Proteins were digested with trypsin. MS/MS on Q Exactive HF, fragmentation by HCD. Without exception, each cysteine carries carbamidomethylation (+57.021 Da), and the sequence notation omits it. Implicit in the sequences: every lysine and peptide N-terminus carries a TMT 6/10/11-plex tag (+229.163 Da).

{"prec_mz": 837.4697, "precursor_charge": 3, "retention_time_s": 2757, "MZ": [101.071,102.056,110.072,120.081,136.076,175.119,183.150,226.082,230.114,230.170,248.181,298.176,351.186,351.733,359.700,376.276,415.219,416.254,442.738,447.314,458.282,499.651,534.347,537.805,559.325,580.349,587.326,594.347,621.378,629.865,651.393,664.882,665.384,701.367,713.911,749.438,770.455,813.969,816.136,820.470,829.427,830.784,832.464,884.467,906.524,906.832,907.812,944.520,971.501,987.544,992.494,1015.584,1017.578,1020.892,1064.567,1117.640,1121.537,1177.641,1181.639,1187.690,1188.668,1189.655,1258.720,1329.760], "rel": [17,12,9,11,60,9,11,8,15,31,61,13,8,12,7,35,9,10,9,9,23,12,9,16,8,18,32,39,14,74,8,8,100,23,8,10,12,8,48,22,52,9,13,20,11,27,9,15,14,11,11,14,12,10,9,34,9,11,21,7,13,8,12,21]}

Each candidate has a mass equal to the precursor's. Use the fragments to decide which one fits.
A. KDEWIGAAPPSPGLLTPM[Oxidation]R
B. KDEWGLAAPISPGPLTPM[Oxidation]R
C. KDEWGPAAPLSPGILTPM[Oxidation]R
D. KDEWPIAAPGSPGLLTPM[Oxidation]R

It is B, KDEWGLAAPISPGPLTPM[Oxidation]R. The number of matched b and y ions is 13 for A, 18 for B, 6 for C and 5 for D.

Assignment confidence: 0.99
Peak labels:
- 175.12: y(1)
- 884.47: y(8)
- 442.74: y(8) 2+
- 971.50: y(9)
- 1181.64: y(11)
- 351.73: b(2) 2+
- 416.25: b(3) 2+
- 1017.58: b(4)
- 537.81: b(5) 2+
- 1187.69: b(6)
- 594.35: b(6) 2+
- 1258.72: b(7)
- 629.87: b(7) 2+
- 1329.76: b(8)
- 665.38: b(8) 2+
- 713.91: b(9) 2+
- 770.46: b(10) 2+
- 813.97: b(11) 2+
- 820.47: y(8)-CH4SO
- 1117.64: y(11)-CH4SO
- 816.14: prec-CH4SO 3+
- 298.18: internal PIS
- 102.06: Imm-E
- 230.17: whole tag